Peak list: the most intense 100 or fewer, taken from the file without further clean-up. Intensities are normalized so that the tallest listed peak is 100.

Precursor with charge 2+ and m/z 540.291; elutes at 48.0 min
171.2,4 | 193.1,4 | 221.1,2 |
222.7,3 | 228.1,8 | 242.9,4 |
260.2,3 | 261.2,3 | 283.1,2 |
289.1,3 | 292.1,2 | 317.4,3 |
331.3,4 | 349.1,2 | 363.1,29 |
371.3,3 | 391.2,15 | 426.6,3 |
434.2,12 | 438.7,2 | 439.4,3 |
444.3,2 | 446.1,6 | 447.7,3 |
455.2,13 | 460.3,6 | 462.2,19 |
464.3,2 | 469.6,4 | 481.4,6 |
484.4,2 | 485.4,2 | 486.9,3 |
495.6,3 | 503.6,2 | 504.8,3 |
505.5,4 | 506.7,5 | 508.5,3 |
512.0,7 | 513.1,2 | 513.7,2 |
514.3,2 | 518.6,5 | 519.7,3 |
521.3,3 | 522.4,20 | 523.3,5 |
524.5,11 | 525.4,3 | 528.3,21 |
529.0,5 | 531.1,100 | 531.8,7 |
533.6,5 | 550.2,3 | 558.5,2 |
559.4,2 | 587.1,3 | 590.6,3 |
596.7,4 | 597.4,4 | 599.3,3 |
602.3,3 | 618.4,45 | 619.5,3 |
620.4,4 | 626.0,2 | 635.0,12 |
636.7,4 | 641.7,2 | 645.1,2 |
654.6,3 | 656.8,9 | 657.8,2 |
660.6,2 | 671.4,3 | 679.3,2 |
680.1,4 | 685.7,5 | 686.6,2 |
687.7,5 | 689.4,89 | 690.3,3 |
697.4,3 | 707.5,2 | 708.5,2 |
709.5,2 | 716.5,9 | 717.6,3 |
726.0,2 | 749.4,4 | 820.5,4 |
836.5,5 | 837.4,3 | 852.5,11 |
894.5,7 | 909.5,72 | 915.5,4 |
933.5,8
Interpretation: GLGYASAEALK - secure
Formula: C48H78N12O16 | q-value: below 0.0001 | Precursor neutral mass: 1078.567 Da | Order not fixed by the main ion series: G1-L2, S6-A7
Peak labels:
- 171.2: b2
- 228.1: b3
- 260.2: y2
- 331.3: y3
- 363.1: a4
- 391.2: b4
- 434.2: a5
- 444.3: b5-H2O
- 455.2: y9 2+
- 460.3: y4
- 462.2: b5
- 602.3: b7-H2O
- 618.4: y6
- 619.5: y6 13C
- 671.4: y7-H2O
- 689.4: y7
- 690.3: y7 13C
- 749.4: b8
- 852.5: y8
- 909.5: y9
- 915.5: b10-H2O
- 933.5: b10

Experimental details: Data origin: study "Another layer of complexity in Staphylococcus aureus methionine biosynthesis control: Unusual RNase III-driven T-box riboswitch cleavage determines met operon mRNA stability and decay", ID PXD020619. Derived from Staphylococcus aureus subsp. aureus str. Newman. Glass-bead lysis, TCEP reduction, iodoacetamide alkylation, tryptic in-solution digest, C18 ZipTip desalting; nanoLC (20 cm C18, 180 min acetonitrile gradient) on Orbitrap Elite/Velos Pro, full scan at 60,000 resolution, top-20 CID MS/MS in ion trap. Sample conditions: strain: Newman; material: cells; medium: chemically defined medium without methionine; treatment: methionine addition after methionine deprivation; dose: 10 mM methionine; time: 240 min after methionine addition; method: Orbitrap Elite, label-free. Proteins were digested with trypsin. MS2 fragmentation method: CID. MS2 resolution: low (0.5 m/z tolerance).